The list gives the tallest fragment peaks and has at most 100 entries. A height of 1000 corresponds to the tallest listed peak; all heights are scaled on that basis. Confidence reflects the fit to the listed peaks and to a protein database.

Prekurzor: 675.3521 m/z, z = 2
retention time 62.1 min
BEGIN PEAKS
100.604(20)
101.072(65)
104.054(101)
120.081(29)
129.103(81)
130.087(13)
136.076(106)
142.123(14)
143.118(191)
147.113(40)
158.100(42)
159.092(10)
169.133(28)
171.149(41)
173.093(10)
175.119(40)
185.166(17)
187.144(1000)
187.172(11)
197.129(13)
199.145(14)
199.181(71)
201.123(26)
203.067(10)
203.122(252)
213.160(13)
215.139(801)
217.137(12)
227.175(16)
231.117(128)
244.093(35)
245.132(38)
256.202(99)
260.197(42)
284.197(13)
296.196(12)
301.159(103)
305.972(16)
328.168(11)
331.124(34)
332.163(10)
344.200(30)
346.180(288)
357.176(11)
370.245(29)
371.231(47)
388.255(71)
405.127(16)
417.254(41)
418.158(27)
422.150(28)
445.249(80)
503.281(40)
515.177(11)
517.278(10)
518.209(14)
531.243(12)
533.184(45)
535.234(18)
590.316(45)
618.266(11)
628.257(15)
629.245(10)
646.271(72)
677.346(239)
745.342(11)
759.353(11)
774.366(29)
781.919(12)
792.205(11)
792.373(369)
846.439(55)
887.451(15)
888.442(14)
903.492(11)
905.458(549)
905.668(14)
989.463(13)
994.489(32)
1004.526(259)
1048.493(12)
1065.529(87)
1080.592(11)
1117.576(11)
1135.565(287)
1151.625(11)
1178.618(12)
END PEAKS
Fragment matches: {"y1 +K": 147.113, "y2 +L": 260.197, "y3 +Q": 388.255, "y4 +D": 503.281, "y5 +S": 590.316, "y6 +S": 677.346, "y7 +D": 792.373, "y8 +I": 905.458, "y9 +V": 1004.526, "y10 +M": 1135.565, "b2 +TL": 215.139, "b3 +M": 346.180, "b4 +V": 445.249, "y1-H2O": 129.103, "y1-NH3": 130.087, "y3-H2O": 370.245, "y3-NH3": 371.231, "y7-H2O": 774.366, "y8-H2O": 887.451, "b2-H2O": 197.129, "b3-H2O": 328.168, "a2": 187.144, "a4": 417.254, "internal-VI-CO": 185.166, "internal-DS": 203.067, "internal-MV-CO": 203.122, "internal-VI": 213.160, "internal-LM-CO": 217.137, "internal-MV": 231.117, "internal-DQ": 244.093, "internal-LM": 245.132, "internal-SDQ": 331.124, "internal-LMV": 344.200, "internal-DQL": 357.176, "internal-DSSD": 405.127, "internal-SSDQ": 418.158, "imm. Q": 101.072, "imm. M": 104.054}
Suggested sequence: TLMVIDSSDQLK (secure)
Molecular formula: C57H100N14O21S; Precursor error: -0.9 ppm; Share of listed intensity explained: 78%; Bonds covered: 10 of 11; Precursor neutral mass: 1348.690 Da; Order not shown by the fragments: T1-L2

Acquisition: Species sampled: Clostridioides difficile 630. Conditions of this sample: strain: 630; material: spores; extract: total spore proteins, urea 8 M. Proteins were subjected to digestion with trypsin. The measurements used Q Exactive HF as the mass spectrometer and HCD for fragmentation.